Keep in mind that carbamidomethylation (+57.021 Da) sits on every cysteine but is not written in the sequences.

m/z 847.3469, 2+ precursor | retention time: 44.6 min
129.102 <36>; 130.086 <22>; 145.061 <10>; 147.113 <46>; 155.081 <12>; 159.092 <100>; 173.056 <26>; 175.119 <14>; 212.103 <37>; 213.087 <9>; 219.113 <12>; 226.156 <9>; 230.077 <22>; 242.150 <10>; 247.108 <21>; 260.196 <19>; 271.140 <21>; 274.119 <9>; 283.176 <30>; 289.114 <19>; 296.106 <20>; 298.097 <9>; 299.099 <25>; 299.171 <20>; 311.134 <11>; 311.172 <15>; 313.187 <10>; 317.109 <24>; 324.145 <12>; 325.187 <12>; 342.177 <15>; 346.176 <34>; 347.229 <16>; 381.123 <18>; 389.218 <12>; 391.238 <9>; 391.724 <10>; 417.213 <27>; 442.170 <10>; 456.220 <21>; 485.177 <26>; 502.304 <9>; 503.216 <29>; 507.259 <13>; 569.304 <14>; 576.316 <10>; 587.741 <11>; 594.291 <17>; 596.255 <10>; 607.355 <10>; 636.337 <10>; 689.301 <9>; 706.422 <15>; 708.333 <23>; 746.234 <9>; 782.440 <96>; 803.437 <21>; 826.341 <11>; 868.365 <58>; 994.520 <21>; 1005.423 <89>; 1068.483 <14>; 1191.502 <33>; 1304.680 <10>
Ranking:
#1 (carb)-EGSWWHCNSCSLK 99%
Formula: C71H100N22O23S2; Calculated monoisotopic mass: 1692.6773 Da; Intensity explained: 52%; Observed mass: 1692.679 Da
Annotated peaks:
y1-H2O+: 129.102
y1-NH3+: 130.086
a1+: 145.061
y1+: 147.113
imm. W: 159.092
b1+: 173.056
b2+: 230.077
y2+: 260.196
internal-SW: 274.119
a3+: 289.114
internal-HC: 298.097
b3-H2O+: 299.099
b3+: 317.109
internal-WH: 324.145
y3+: 347.229
b4-H2O+: 485.177
y8++: 503.216
y4+: 507.259
y9-NH3++: 587.741
y5+: 594.291
y9++: 596.255
y10++: 689.301
y6+: 708.333
y7+: 868.365
y8+: 1005.423
y9+: 1191.502

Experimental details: The biological source of the sample is Homo sapiens. Sample details: clinical group: histologically normal; time: adult; material: monocytes; extract: basic reversed-phase peptide fractionation; method: basic reversed-phase fractionation, LTQ Orbitrap Elite; fraction: 09. Enzyme: trypsin. Which fragmentation method? HCD.